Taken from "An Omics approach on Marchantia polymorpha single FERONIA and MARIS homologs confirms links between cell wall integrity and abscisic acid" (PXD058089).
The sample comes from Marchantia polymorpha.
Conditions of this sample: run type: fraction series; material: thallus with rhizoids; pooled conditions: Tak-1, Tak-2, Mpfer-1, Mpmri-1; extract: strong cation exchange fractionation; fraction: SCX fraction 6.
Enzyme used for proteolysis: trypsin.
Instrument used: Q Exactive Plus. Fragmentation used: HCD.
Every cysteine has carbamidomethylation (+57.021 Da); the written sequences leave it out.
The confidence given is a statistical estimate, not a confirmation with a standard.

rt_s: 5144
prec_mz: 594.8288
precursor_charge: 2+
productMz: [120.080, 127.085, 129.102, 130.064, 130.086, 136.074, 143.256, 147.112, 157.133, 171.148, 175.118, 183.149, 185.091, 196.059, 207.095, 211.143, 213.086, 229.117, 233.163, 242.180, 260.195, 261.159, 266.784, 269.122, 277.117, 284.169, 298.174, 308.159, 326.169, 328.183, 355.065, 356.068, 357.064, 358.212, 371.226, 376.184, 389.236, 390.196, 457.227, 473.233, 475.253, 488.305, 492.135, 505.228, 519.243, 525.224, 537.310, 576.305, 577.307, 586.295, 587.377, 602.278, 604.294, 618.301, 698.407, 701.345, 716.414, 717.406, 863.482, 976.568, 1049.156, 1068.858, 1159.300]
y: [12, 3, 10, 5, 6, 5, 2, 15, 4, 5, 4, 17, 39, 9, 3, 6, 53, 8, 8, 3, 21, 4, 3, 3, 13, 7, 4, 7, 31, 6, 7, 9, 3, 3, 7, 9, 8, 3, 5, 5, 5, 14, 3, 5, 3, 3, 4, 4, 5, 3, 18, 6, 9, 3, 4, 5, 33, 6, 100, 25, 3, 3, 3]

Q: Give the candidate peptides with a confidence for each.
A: DPIFEVVEIK
Estimated probability: 99%

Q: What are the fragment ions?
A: 863.482 = y7, 213.086 = b2, 185.091 = a2, 716.414 = y6, 326.169 = b3, 976.568 = y8, 260.195 = y2, 587.377 = y5, 183.149 = PI-CO internal, 147.112 = y1, 488.305 = y4, 277.117 = FE internal, 120.080 = imm F, 129.102 = y1-H2O, 376.184 = FEV internal, 389.236 = y3, 233.163 = IF-CO internal, 229.117 = EV internal, 371.226 = y3-H2O, 308.159 = b3-H2O, 211.143 = PI internal, 130.086 = y1-NH3, 328.183 = EVV internal, 602.278 = b5, 475.253 = FEVV internal, 473.233 = b4, 701.345 = b6, 457.227 = EVVE internal, 537.310 = y9^2, 698.407 = y6-H2O, 261.159 = IF internal, 298.174 = a3, 358.212 = PIF internal

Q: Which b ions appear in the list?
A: b2, b3, b4, b5 and b6.

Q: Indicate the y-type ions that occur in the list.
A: y1, y2, y3, y4, y5, y6, y7, y8 and y9.